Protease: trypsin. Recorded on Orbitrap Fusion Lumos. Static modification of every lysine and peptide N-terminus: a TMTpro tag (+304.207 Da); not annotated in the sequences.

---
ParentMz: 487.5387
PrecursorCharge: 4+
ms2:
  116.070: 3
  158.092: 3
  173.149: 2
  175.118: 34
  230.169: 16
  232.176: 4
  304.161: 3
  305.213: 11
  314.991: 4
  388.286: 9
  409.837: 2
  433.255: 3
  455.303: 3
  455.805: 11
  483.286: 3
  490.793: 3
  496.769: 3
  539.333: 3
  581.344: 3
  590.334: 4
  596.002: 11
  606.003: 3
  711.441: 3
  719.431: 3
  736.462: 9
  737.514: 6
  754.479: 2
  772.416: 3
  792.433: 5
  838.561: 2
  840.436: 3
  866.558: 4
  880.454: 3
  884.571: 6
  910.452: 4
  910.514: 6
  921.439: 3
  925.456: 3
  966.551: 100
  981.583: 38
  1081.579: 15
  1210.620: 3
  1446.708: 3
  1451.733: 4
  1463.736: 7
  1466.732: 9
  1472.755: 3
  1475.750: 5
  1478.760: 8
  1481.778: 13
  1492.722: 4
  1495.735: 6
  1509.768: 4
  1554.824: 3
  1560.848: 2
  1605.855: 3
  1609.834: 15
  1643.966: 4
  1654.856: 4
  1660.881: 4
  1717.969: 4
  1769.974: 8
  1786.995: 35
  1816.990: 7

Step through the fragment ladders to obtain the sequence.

With m/z 487.5387 and charge 4+, the precursor has a neutral mass of 1946.126 Da.

Starting from water plus a proton (19.018), the y series reads from the C-terminus:
y1 175.118: +156.100 = R
y2 304.161: +129.043 = E
y3 736.462: +432.301 = K(+304.21)
y5 966.551: +230.089 = a gap, perhaps E + T, or M + V
y6 1081.579: +115.028 = D
y7 1210.620: +129.041 = E
What is left from the last y ion to MH+: 736.51 = K(+304.21) with the terminal +304.21

The b ions, taken from the N-terminus, build up from a proton (1.007):
b1 737.514: +736.507 = K(+304.21) with the terminal +304.21
b2 866.558: +129.044 = E
b3 981.583: +115.025 = D
b(n) 1643.966: +662.383 = a stretch of undetermined residues
Subtracting water and the last b ion from MH+: 285.16 = a gap, perhaps E + R, or V + W

The steps fix KED(230.089 Da)KER, where a mass stands for residues that they leave open.

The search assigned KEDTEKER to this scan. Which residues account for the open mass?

- TE: calculated 230.090, observed 230.089
Whole peptide: calculated 1946.125 Da, measured 1946.126.

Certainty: 99%
Peak identities: y1-NH3 at 158.092; y1 at 175.118; y2 at 304.161; tag ion at 305.213; y4++ at 433.255; precursor-NH3++++ at 483.286; y3-NH3 at 719.431; y3 at 736.462; b1 at 737.514; a2 at 838.561; b2 at 866.558; y5 at 966.551; b3 at 981.583; y6 at 1081.579; y7 at 1210.620; b6 at 1643.966